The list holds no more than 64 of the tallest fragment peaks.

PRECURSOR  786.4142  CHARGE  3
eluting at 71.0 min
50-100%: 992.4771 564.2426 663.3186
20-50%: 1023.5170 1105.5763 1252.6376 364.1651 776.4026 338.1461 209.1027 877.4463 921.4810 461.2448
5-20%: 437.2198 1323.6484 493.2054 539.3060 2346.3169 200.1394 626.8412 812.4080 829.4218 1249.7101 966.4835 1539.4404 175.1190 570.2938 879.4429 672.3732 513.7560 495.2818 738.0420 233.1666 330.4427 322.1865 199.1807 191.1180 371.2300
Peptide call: AHEVNKEIIAFIDTIVAEC(+57.02)GK (0.99)
Formula: C104H169N27O33S
Calculated mass: 2356.2097 Da
Mass error: +4.7 ppm
Share of listed intensity explained: 64%
Bond coverage: 14 of 20
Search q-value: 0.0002
From protein: Polyribonucleotide nucleotidyltransferase (pnp, B0M9S4)
Position in protein: 224-244
Order not shown by the fragments: A1-H2, N5-I8, C19-K21
Assignments:
ion	m/z
b2	209.1027
b3	338.1461
y3	364.1651
internal KEI	371.2300
b4	437.2198
b8²⁺	461.2448
y4	493.2054
y5	564.2426
b11²⁺	626.8412
y6	663.3186
y7	776.4026
y8	877.4463
b8	921.4810
y9	992.4771
y10	1105.5763
y11	1252.6376
y12	1323.6484

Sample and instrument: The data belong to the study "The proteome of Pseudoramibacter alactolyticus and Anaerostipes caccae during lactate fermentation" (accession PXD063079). Species listed for the study: Anaerostipes caccae and Pseudoramibacter alactolyticus. Experimental condition: material: cells; time: mid-exponential phase. Enzyme used for proteolysis: trypsin. The mass spectrometer used was Q Exactive, with HCD as the fragmentation method.